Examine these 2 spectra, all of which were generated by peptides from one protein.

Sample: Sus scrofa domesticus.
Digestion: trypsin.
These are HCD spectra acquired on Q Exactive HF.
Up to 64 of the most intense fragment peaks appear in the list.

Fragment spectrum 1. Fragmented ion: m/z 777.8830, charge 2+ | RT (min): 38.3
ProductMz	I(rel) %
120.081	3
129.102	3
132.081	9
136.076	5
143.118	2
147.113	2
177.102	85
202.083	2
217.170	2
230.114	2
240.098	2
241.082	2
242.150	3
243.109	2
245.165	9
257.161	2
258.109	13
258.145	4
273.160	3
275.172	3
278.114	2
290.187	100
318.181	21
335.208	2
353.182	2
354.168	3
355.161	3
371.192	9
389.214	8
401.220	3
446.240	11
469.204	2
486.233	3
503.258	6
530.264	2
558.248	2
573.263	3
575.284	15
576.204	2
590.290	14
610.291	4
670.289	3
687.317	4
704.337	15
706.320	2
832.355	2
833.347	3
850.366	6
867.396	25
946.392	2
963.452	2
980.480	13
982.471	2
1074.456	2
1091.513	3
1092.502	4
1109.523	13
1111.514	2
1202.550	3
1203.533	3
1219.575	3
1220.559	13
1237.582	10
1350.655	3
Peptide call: (cam)-FLQEIYNSNNQK
Confidence: 0.85
Peak annotations: 147.11 = y1; 275.17 = y2; 389.21 = y3; 503.26 = y4; 590.29 = y5; 704.34 = y6; 867.40 = y7; 980.48 = y8; 1109.52 = y9; 1237.58 = y10; 1350.66 = y11; 318.18 = b2; 446.24 = b3; 575.28 = b4; 129.10 = y1-H2O; 257.16 = y2-H2O; 258.15 = y2-NH3; 486.23 = y4-NH3; 573.26 = y5-NH3; 850.37 = y7-NH3; 963.45 = y8-NH3; 1091.51 = y9-H2O; 1092.50 = y9-NH3; 1219.58 = y10-H2O; 1220.56 = y10-NH3; 610.29 = y10-H2O²⁺; 177.10 = a1; 290.19 = a2; 202.08 = internal NS; 230.11 = internal QE-CO; 240.10 = internal QE-H2O; 242.15 = internal LQ; 243.11 = internal NQ; 258.11 = internal QE; 278.11 = internal YN; 353.18 = internal LQE-H2O; 371.19 = internal LQE; 120.08 = immonium F; 136.08 = immonium Y

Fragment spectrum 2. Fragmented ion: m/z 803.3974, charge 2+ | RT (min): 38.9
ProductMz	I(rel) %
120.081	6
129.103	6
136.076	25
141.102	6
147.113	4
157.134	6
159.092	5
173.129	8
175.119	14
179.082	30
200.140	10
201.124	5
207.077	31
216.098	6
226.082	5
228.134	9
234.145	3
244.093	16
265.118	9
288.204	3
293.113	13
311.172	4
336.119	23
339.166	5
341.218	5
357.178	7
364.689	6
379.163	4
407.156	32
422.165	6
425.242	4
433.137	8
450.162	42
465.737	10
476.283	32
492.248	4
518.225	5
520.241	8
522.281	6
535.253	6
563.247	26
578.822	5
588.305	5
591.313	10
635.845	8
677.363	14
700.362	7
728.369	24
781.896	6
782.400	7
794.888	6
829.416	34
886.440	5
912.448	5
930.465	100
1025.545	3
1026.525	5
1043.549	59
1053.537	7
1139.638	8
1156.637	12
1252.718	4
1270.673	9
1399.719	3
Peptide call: (carb)-YENLITTHDSTIR
Confidence: 0.85
Peak annotations: 175.12 = y1; 288.20 = y2; 476.28 = y4; 591.31 = y5; 728.37 = y6; 364.69 = y6²⁺; 829.42 = y7; 930.47 = y8; 465.74 = y8²⁺; 1043.55 = y9; 522.28 = y9²⁺; 1156.64 = y10; 578.82 = y10²⁺; 1270.67 = y11; 635.85 = y11²⁺; 1399.72 = y12; 700.36 = y12²⁺; 207.08 = b1; 336.12 = b2; 450.16 = b3; 563.25 = b4; 912.45 = y8-H2O; 1025.55 = y9-H2O; 1026.53 = y9-NH3; 433.14 = b3-NH3; 179.08 = a1; 422.17 = a3; 535.25 = a4; 794.89 = parent-NH3²⁺; 200.14 = internal NL-CO; 216.10 = internal EN-CO; 226.08 = internal EN-H2O; 228.13 = internal NL; 244.09 = internal EN; 339.17 = internal ENL-H2O; 341.22 = internal NLI; 357.18 = internal ENL; 136.08 = immonium Y

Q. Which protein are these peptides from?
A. Fibrinogen gamma chain (FGG, A0A8D1JIK3).

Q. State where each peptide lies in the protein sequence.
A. YENLITTHDSTIR (123-135), FLQEIYNSNNQK (136-147).

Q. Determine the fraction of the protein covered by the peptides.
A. They cover 6% of the protein, 25 of its 454 residues.